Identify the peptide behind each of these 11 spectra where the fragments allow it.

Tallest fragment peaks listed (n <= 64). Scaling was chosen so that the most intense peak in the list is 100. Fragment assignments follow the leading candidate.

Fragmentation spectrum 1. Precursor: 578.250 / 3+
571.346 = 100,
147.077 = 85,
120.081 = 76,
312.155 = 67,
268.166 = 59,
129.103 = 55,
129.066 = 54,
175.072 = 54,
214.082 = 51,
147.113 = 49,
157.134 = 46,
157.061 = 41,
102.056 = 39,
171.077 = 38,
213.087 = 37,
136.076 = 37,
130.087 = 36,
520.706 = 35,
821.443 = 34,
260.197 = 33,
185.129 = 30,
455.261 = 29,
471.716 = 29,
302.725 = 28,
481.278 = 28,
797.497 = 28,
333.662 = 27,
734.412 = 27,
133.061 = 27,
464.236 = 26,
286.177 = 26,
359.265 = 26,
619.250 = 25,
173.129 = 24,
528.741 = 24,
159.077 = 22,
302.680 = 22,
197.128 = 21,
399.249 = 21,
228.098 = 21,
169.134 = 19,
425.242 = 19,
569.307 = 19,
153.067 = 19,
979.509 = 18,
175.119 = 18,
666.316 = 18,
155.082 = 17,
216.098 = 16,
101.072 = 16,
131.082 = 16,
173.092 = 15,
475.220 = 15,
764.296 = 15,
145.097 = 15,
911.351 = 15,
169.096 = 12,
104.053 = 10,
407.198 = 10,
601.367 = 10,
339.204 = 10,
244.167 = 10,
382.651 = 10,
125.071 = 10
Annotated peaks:
764.30 b6
382.65 b6++
911.35 b7
520.71 b8++
185.13 y2-H2O
464.24 b4-H3PO4
666.32 b6-H3PO4
333.66 b6-H3PO4++
407.20 b7-H3PO4++
471.72 b8-H3PO4++
528.74 b9-H3PO4++
619.25 b10-H2O++
102.06 Imm-E
104.05 Imm-M
120.08 Imm-F
Leading candidate: TRS[Phospho]HMAFENTSTSIA
Match confidence: 60%
Runners-up: T[Phospho]RSHMAFENTSTSIA (prob. 25%)
Too few site-determining ions to place the modification firmly.
Organism: Neurospora crassa

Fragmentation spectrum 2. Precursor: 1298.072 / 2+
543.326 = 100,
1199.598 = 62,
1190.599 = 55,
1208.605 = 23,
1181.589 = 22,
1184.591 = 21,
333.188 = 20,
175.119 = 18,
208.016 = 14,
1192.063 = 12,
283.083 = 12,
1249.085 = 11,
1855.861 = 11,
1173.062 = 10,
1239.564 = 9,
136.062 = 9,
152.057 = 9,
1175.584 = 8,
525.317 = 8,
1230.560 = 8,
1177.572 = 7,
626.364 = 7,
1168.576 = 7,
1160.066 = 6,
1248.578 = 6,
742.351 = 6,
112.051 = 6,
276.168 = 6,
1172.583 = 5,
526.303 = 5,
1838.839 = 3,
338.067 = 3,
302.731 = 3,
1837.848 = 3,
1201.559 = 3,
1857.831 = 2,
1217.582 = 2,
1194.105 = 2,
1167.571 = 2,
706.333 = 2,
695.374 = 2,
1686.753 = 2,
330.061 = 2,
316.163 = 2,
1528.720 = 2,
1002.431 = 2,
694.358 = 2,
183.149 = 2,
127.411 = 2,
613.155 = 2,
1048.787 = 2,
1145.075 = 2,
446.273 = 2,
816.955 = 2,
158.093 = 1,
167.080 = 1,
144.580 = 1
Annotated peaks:
175.12 y1
276.17 y2
333.19 y3
446.27 y4
543.33 y5
742.35 b7
1201.56 b11
158.09 y1-NH3
316.16 y3-NH3
525.32 y5-H2O
526.30 y5-NH3
626.36 y6-H3PO4
706.33 y6-H2O
1248.58 precursor-H3PO4++
1249.09 precursor-H3PO4++ M+1
Leading candidate: ENTSGPRPYAQT[Phospho]GVSGTST[Phospho]PIGTR as its M+1 isotope
Match confidence: 35%
Runners-up: ENTSGPRPYAQTGVS[Phospho]GTST[Phospho]PIGTR as its M+1 isotope (prob. 30%); ENTSGPRPYAQTGVSGTS[Phospho]T[Phospho]PIGTR as its M+1 isotope (prob. 15%); ENTSGPRPYAQTGVSGT[Phospho]ST[Phospho]PIGTR as its M+1 isotope (prob. 5%)
Too few site-determining ions to place the modification firmly.
Organism: Neurospora crassa

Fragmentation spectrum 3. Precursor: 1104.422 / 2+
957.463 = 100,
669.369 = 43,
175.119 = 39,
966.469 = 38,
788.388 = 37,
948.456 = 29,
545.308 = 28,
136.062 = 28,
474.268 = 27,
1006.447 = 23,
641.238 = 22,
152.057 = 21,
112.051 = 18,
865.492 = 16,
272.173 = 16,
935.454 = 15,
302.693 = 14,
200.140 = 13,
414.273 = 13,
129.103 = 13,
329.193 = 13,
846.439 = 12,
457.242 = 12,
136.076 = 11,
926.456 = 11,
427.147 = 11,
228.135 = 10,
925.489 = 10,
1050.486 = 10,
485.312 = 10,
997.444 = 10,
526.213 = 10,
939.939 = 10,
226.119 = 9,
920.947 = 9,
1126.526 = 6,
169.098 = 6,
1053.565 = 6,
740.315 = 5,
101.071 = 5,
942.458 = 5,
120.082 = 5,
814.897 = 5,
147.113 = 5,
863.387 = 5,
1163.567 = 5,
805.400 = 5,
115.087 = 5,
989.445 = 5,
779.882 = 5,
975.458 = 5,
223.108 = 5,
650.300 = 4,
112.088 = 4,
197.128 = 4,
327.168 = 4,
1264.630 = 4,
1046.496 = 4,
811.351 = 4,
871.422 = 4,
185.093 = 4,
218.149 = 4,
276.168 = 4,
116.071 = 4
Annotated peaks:
175.12 y1
276.17 y2
474.27 y4
545.31 y5
788.39 y7
1050.49 y9
1163.57 y10
1264.63 y11
457.24 y4-NH3
112.09 Imm-R-NH3
120.08 Imm-F
Leading candidate: T[Phospho]ANSS[Phospho]RS[Phospho]TLFDNEAPTTR
Match confidence: 25%
Runners-up: T[Phospho]ANS[Phospho]SRS[Phospho]TLFDNEAPTTR (prob. 25%); TANS[Phospho]S[Phospho]RS[Phospho]TLFDNEAPTTR (prob. 15%); T[Phospho]ANS[Phospho]S[Phospho]RSTLFDNEAPTTR (prob. 10%)
Too few site-determining ions to place the modification firmly.

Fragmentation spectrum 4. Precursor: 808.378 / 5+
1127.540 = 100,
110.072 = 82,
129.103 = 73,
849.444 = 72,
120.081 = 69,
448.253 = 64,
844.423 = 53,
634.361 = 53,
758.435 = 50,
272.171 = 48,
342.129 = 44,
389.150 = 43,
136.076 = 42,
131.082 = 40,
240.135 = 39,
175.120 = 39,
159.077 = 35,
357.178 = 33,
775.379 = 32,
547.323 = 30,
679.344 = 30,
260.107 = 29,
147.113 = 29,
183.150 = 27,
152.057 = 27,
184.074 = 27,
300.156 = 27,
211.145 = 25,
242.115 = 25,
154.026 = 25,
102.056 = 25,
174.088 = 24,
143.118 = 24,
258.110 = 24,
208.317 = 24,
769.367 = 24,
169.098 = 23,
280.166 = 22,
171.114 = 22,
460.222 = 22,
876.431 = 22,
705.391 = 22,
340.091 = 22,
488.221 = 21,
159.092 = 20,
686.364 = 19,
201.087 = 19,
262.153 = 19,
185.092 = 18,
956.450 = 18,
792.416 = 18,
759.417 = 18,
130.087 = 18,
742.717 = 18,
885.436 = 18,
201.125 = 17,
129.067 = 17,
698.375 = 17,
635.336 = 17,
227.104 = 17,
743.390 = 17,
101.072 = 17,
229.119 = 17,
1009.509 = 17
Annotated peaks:
175.12 y1
262.15 y2
448.25 y4
547.32 y5
634.36 y6
705.39 y7
792.42 y8
849.44 y9
1127.54 y33+++
159.08 b2
340.09 b3
242.12 b3-H3PO4
131.08 a2
101.07 Imm-Q
102.06 Imm-E
110.07 Imm-H
136.08 Imm-Y
Leading candidate: SAT[Phospho]PYGQNHAGS[Phospho]AIPRPVLETQHAATGSEVGSASVSVSR as its M+1 isotope
Match confidence: 25%
Runners-up: SAT[Phospho]PYGQNHAGSAIPRPVLET[Phospho]QHAATGSEVGSASVSVSR as its M+1 isotope (prob. 15%); SAT[Phospho]PYGQNHAGSAIPRPVLETQHAATGS[Phospho]EVGSASVSVSR as its M+1 isotope (prob. 15%); SAT[Phospho]PYGQNHAGSAIPRPVLETQHAAT[Phospho]GSEVGSASVSVSR as its M+1 isotope (prob. 10%)
Too few site-determining ions to place the modification firmly.

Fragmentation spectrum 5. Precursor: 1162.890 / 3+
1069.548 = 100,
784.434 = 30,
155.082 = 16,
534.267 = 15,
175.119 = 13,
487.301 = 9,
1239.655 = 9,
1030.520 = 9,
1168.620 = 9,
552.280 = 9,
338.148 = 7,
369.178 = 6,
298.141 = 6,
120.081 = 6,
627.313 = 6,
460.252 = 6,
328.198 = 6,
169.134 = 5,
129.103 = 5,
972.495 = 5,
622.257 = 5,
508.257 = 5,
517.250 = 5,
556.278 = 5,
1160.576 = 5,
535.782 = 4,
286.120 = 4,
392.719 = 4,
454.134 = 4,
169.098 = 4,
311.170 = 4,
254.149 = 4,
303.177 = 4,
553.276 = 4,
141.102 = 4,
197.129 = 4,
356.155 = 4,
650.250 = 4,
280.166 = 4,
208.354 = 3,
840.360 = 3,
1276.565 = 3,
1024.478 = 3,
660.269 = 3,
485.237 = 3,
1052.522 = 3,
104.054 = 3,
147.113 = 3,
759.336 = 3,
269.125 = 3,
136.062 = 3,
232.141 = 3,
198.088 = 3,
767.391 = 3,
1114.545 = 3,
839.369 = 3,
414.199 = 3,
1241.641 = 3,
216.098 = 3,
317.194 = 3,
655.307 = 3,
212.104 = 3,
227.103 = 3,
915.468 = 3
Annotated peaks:
175.12 y1
303.18 y2
487.30 y4
784.43 y7
392.72 y7++
915.47 y8
972.50 y9
1069.55 y10
1168.62 y11
1239.66 y12
454.13 b4
650.25 b6
1276.57 b14
1052.52 y10-NH3
356.16 b4-H3PO4
552.28 b6-H3PO4
622.26 a6
141.10 int. AP-CO
155.08 int. PG
169.10 int. AP
169.13 int. PV-CO
197.13 int. PV
198.09 int. NT-H2O
212.10 int. PN
216.10 int. NT
254.15 int. VPG
269.13 int. PNG
286.12 int. PGM
298.14 int. PAE
311.17 int. AAAP
369.18 int. PAEA
414.20 int. PTSGA
485.24 int. PTSGAA
104.05 Imm-M
Leading candidate: NGTT[Phospho]PVPTSGAAAAPNGTGAGSNTLAVPGMPAEAIQR as its M+2 isotope
Match confidence: 65%
Runners-up: NGT[Phospho]TPVPTSGAAAAPNGTGAGSNTLAVPGMPAEAIQR as its M+2 isotope (prob. 20%); NGT[Phospho]TPVPTSGAAAAPN[Deamidated]GTGAGSNTLAVPGMPAEAIQR as its M+1 isotope (prob. 5%)
Organism: Neurospora crassa

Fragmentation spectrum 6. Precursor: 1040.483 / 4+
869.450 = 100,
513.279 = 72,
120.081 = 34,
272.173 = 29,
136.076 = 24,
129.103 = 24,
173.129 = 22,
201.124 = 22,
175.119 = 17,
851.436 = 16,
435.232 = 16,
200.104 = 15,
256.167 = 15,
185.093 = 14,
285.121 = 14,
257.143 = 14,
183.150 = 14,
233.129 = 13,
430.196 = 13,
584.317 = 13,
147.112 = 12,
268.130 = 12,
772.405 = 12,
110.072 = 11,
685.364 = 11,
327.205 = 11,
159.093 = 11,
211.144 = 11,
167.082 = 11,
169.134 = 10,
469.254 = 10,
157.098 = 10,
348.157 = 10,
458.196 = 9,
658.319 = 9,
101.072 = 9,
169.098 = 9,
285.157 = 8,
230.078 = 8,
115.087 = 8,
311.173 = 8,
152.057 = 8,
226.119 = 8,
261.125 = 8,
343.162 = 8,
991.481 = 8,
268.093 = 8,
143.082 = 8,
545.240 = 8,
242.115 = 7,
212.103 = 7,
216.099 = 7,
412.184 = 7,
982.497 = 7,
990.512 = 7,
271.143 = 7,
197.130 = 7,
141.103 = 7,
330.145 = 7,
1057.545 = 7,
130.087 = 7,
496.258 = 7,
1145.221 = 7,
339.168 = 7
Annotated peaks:
175.12 y1
272.17 y2
513.28 y5
257.14 y5++
584.32 y6
685.36 y7
772.41 y8
869.45 y9
435.23 y9++
201.12 b2
430.20 b4
200.10 y4-NH3++
496.26 y5-NH3
851.44 y9-H2O
412.18 b4-H2O
173.13 a2
141.10 int. AP-CO
157.10 int. PS-CO
167.08 int. PS-H2O
169.10 int. AP
183.15 int. PI-CO
185.09 int. PS
211.14 int. PI
212.10 int. NP
216.10 int. SQ
226.12 int. APG
230.08 int. ND
233.13 int. PY-CO
242.12 int. PGS
261.13 int. PY
285.16 int. GGIG
330.15 int. PYS-H2O
339.17 int. PGSP
343.16 int. LND
348.16 int. PYS
101.07 Imm-Q
110.07 Imm-H
120.08 Imm-F
136.08 Imm-Y
Leading candidate: SLNDLDGGIGGFGFTGQHNPIAYNS[Phospho]PYSQSIPSTAPGSPR as its M+2 isotope
Match confidence: 25%
Runners-up: SLNDLDGGIGGFGFTGQHNPIAYNSPYSQS[Phospho]IPSTAPGSPR as its M+2 isotope (prob. 10%); SLNDLDGGIGGFGFTGQHNPIAYNSPYS[Phospho]QSIPSTAPGSPR as its M+2 isotope (prob. 10%); SLNDLDGGIGGFGFT[Phospho]GQHNPIAYNSPYSQSIPSTAPGSPR as its M+2 isotope (prob. 5%)
Too few site-determining ions to place the modification firmly.

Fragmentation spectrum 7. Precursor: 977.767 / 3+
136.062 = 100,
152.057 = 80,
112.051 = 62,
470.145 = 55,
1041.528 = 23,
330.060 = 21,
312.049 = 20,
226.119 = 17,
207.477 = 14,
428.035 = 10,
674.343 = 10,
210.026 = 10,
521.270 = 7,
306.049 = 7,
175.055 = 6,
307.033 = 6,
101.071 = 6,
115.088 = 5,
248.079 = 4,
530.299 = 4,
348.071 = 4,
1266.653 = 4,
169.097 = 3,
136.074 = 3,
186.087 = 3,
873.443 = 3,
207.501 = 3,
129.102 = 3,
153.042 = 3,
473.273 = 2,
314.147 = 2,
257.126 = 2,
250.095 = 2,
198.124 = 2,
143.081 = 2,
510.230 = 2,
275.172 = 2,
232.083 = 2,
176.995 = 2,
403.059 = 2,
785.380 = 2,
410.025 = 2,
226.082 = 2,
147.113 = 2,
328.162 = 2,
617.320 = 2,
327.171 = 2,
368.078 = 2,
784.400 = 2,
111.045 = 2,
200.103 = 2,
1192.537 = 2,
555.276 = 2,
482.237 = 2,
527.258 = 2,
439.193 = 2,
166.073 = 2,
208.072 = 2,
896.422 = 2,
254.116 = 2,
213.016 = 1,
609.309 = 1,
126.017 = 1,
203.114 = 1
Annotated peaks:
147.11 y1
275.17 y3
473.27 y5
530.30 y6
617.32 y7
674.34 y8
873.44 y10
1041.53 y12
521.27 y12++
1266.65 y14
186.09 b2
314.15 b3
527.26 b6
129.10 y1-H2O
784.40 y9-H2O
785.38 y9-NH3
439.19 b5-NH3
510.23 b6-NH3
609.31 b7-NH3
101.07 Imm-Q
Leading candidate: GQQAAAVS[Phospho]ASASASGSAT[Phospho]PQPAAQGSGPTGAK as its M+2 isotope
Match confidence: 30%
Runners-up: GQQAAAVSAS[Phospho]ASASGSAT[Phospho]PQPAAQGSGPTGAK as its M+2 isotope (prob. 15%); GQQAAAVSASAS[Phospho]ASGSAT[Phospho]PQPAAQGSGPTGAK as its M+2 isotope (prob. 10%); GQQAAAVSASASAS[Phospho]GSAT[Phospho]PQPAAQGSGPTGAK as its M+2 isotope (prob. 5%)
Too few site-determining ions to place the modification firmly.

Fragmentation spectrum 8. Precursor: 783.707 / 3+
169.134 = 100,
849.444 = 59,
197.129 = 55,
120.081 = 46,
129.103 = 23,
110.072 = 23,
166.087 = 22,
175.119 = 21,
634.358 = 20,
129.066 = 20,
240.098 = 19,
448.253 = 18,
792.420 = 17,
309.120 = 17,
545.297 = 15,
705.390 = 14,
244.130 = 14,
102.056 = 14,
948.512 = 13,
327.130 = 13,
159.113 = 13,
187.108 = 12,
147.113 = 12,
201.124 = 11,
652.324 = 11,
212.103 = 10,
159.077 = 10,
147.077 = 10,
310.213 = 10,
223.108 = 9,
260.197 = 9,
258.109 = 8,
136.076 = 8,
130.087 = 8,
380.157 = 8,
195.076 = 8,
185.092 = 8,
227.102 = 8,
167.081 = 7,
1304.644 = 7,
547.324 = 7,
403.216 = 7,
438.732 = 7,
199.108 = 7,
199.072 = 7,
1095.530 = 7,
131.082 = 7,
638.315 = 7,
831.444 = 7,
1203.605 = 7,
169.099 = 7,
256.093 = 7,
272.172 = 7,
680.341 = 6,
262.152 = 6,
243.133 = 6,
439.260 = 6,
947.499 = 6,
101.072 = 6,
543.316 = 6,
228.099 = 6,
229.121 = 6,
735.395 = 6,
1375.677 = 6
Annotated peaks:
175.12 y1
262.15 y2
448.25 y4
547.32 y5
634.36 y6
705.39 y7
792.42 y8
849.44 y9
948.51 y10
197.13 b2
310.21 b3
439.26 b4
403.22 b7++
438.73 b8++
947.50 b9
831.44 y9-H2O
1203.61 y13-H3PO4
1304.64 y14-H3PO4
1375.68 y15-H3PO4
652.32 b13-H3PO4++
169.13 a2
131.08 int. TG-CO
159.08 int. TG
159.11 int. SV-CO
169.10 int. SV-H2O
187.11 int. SV
201.12 int. EV-CO
229.12 int. EV
243.13 int. LE
244.13 int. AAT
101.07 Imm-Q
102.06 Imm-E
110.07 Imm-H
Leading candidate: PVLETQHAATGS[Phospho]EVGSASVSVSR
Match confidence: 75%
Runners-up: PVLETQHAAT[Phospho]GSEVGSASVSVSR (prob. 20%)
Too few site-determining ions to place the modification firmly.
Organism: Neurospora crassa

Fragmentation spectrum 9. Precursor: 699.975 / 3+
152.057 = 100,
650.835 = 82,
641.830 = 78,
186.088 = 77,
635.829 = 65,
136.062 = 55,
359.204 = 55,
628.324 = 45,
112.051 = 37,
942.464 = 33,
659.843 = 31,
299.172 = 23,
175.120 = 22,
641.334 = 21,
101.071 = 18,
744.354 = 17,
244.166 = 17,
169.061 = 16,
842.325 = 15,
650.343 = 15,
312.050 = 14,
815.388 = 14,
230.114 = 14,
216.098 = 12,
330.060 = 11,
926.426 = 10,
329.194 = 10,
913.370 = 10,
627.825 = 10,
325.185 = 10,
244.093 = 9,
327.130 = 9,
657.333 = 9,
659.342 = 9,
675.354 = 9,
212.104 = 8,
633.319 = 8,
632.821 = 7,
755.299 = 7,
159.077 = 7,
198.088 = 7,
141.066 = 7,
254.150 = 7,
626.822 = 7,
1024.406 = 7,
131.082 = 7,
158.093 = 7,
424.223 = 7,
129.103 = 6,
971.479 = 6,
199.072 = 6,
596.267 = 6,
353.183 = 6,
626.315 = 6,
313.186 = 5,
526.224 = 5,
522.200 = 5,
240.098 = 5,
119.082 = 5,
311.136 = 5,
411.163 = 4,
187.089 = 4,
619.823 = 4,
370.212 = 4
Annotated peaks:
244.17 y2
411.16 y3
755.30 y6
842.33 y7
913.37 y8
186.09 b2
299.17 b3
370.21 b4
129.10 y1-H2O
313.19 y3-H3PO4
522.20 y4-NH3
744.35 y7-H3PO4
815.39 y8-H3PO4
1024.41 y9-NH3
169.06 b2-NH3
353.18 b4-NH3
596.27 b7-NH3
158.09 a2
212.10 int. GAT-H2O
230.11 int. GAT
244.09 int. ADG
101.07 Imm-Q
187.09 b2 M+1
Leading candidate: ANLADGATQSQQASSEQS[Phospho]PK
Match confidence: 90%
Modifications: phosphorylation on S18
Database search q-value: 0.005
Organism: Neurospora crassa

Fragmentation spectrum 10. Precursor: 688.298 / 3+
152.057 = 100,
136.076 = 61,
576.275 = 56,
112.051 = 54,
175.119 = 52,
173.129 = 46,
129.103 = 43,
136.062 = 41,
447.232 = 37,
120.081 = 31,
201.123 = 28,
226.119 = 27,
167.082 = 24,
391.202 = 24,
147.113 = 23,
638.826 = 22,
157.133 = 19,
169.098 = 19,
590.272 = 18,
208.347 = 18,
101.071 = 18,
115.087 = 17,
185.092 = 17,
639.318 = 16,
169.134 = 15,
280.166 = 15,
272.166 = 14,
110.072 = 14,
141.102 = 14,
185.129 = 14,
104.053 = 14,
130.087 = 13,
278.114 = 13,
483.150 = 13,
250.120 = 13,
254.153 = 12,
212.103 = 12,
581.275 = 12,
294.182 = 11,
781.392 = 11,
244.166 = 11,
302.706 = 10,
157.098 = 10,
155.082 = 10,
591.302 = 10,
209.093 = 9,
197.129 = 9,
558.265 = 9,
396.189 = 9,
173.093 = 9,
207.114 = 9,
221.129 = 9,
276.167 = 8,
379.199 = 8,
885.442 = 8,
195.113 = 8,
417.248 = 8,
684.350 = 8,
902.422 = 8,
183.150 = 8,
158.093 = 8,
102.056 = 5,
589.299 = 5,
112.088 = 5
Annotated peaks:
175.12 y1
276.17 y2
447.23 y4
576.28 y5
201.12 b2
158.09 y1-NH3
173.13 a2
102.06 Imm-E
112.09 Imm-R-NH3
136.08 Imm-Y
Leading candidate: LSYNPS[Phospho]LSSDNDIEGNTR as its M+1 isotope
Match confidence: 35%
Runners-up: LSYNPSLS[Phospho]SDNDIEGNTR as its M+1 isotope (prob. 20%); LSYNPSLSS[Phospho]DNDIEGNTR as its M+1 isotope (prob. 15%)
Too few site-determining ions to place the modification firmly.

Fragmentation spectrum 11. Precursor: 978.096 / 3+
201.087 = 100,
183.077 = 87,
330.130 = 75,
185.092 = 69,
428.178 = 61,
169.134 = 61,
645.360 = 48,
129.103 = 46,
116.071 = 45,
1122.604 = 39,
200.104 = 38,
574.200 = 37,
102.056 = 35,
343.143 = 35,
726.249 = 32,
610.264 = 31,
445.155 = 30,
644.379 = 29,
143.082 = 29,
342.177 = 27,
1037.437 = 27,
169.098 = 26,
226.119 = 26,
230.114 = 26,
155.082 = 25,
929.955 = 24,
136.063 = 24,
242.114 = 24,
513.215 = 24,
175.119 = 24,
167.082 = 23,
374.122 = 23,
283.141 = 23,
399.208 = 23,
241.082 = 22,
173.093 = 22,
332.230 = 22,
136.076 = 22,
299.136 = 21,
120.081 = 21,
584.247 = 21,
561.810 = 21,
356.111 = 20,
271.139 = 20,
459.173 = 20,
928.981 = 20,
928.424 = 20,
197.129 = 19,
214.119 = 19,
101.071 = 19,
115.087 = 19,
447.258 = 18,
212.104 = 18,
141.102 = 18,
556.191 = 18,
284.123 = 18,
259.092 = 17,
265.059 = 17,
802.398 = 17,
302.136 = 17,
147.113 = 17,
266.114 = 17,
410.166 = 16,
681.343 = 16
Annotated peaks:
116.07 y1
726.25 y6
143.08 b2
214.12 b3
342.18 b4
185.09 y2-H3PO4
265.06 y2-H2O
115.09 a2
101.07 Imm-Q
102.06 Imm-E
Leading candidate: AAAQATGPLMGAATEAGNPVPSGGEPMNTS[Phospho]P
Match confidence: 40%
Runners-up: EEDVDDNNSEAEQGDLDTQPSGSAPGKK (prob. 20%)

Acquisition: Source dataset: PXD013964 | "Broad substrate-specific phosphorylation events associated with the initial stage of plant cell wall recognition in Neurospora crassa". Source species: Neurospora crassa. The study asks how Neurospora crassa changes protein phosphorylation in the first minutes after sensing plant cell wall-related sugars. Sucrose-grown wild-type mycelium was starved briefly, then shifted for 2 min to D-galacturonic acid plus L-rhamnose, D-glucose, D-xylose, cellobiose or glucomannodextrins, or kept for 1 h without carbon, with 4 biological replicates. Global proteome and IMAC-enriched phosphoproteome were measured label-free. For digestion, trypsin was used. Data acquired on Q Exactive.